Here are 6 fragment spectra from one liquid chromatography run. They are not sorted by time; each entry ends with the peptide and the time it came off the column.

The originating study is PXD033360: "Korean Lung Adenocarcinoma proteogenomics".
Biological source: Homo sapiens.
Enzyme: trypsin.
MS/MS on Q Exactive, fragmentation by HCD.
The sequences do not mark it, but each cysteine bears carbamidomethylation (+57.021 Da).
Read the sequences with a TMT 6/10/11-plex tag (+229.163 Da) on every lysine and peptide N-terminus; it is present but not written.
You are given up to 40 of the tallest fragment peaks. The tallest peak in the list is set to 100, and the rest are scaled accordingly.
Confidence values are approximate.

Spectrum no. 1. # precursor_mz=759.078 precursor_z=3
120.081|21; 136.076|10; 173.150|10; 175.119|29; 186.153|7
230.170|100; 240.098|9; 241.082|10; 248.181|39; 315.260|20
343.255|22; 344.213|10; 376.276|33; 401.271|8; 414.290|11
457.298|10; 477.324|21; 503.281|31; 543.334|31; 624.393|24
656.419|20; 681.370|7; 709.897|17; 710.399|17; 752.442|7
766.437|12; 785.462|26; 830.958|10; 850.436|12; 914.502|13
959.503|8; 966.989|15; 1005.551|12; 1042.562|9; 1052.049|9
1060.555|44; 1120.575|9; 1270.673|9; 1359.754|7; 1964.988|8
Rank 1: IAQ(+0.98)LEEQLDNETKER, probability 99%
Annotated peaks: 175.119 (y1), 230.170 (intact tag), 315.260 (a1), 343.255 (b1), 414.290 (b2), 503.281 (y6(2+)), 543.334 (b3), 656.419 (b4), 681.370 (y9(2+)), 785.462 (b5), 914.502 (b6), 966.989 (y14(2+)), 1005.551 (y6), 1042.562 (b7), 1120.575 (y7), 1270.673 (b9)
Elution time: 153.2 minutes

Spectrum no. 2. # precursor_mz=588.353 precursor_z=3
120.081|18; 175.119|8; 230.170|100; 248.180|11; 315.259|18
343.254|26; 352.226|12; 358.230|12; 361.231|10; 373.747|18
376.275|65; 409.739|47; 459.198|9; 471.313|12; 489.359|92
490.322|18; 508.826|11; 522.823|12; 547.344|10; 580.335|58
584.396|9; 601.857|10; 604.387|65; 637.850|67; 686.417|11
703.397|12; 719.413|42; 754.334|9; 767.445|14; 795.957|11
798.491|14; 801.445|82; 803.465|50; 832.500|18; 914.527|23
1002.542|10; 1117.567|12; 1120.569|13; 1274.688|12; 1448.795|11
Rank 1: LFGRDLLDDLK, probability 99%
Annotated peaks: 120.081 (immonium F), 230.170 (intact tag), 315.259 (a1), 343.254 (b1), 352.226 (b4(2+)), 376.275 (y1), 409.739 (b5(2+)), 489.359 (y2), 490.322 (b2), 522.823 (b7(2+)), 547.344 (b3), 580.335 (b8(2+)), 604.387 (y3), 637.850 (b9(2+)), 686.417 (b4-17), 719.413 (y4), 801.445 (b5-17), 832.500 (y5), 914.527 (b6-17), 1274.688 (b9)
Elution time: 166.0 minutes

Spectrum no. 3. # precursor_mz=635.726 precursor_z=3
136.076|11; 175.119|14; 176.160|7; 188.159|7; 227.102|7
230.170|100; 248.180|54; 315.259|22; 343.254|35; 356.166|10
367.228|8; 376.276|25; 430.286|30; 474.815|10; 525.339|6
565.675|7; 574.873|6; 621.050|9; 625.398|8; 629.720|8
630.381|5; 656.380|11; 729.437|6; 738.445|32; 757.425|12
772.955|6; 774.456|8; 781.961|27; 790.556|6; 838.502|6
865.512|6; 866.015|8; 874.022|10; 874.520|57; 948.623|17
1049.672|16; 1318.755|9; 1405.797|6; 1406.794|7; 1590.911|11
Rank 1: ISPETVTGTGKK, probability 99%
Annotated peaks: 227.102 (int(PE)), 230.170 (intact tag), 315.259 (a1), 343.254 (b1), 376.276 (y1), 430.286 (b2), 474.815 (y5(2+)), 525.339 (y6(2+)), 574.873 (y7(2+)), 625.398 (y8(2+)), 629.720 (prec-18(3+)), 656.380 (b4), 729.437 (y10-18(2+)), 738.445 (y10(2+)), 757.425 (b5), 772.955 (y11-18(2+)), 781.961 (y11(2+)), 790.556 (y3), 948.623 (y5), 1049.672 (y6)
Elution time: 116.9 minutes

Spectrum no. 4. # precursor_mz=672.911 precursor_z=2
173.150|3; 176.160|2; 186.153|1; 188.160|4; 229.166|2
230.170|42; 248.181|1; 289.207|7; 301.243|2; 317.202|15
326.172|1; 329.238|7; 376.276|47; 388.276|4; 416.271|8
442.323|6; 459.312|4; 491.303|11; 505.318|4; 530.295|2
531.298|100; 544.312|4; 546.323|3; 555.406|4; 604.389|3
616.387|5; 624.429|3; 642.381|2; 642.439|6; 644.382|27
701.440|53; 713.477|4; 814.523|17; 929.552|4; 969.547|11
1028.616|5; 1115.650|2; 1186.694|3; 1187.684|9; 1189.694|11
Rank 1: SVDIPLDK, probability 99%
Annotated peaks: 230.170 (intact tag), 289.207 (a1), 317.202 (b1), 326.172 (int(DIP)), 376.276 (y1), 388.276 (a2), 416.271 (b2), 491.303 (y2), 531.298 (b3), 604.389 (y3), 616.387 (a4), 644.382 (b4), 701.440 (y4), 814.523 (y5), 929.552 (y6), 969.547 (b7), 1028.616 (y7)
Elution time: 143.6 minutes

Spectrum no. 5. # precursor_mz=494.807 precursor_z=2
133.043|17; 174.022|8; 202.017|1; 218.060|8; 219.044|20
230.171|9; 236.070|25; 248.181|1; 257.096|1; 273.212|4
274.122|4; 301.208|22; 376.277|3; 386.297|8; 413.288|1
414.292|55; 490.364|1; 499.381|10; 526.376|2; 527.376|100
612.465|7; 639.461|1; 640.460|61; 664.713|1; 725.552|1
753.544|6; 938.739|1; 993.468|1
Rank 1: ALLLLCG, probability 98%
Annotated peaks: 133.043 (immonium C(cam)), 218.060 (y2-18), 230.171 (intact tag), 236.070 (y2), 273.212 (a1), 274.122 (int(LC)), 301.208 (b1), 386.297 (a2), 414.292 (b2), 499.381 (a3), 527.376 (b3), 612.465 (a4), 640.460 (b4), 725.552 (a5), 753.544 (b5)
Elution time: 177.3 minutes

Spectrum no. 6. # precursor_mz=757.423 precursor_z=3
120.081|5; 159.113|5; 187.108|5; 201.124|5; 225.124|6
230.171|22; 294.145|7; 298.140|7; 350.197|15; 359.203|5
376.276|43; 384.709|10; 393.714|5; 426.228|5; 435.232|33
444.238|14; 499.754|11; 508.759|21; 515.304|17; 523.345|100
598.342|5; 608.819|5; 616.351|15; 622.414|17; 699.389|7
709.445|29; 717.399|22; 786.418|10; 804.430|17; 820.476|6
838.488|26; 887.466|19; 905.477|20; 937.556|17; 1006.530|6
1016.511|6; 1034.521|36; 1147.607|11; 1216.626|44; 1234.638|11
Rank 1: GLDTTSTELSVVESVFK, probability 99%
Annotated peaks: 120.081 (immonium F), 159.113 (int(SV-28)), 187.108 (int(SV)), 201.124 (int(LS)), 230.171 (intact tag), 376.276 (y1), 515.304 (b3), 523.345 (y2), 598.342 (b4-18), 616.351 (b4), 622.414 (y3), 699.389 (b5-18), 709.445 (y4), 717.399 (b5), 786.418 (b6-18), 804.430 (b6), 820.476 (y5-18), 838.488 (y5), 887.466 (b7-18), 905.477 (b7), 937.556 (y6), 1006.530 (a8), 1016.511 (b8-18), 1034.521 (b8), 1147.607 (b9), 1216.626 (b10-18), 1234.638 (b10)
Elution time: 177.0 minutes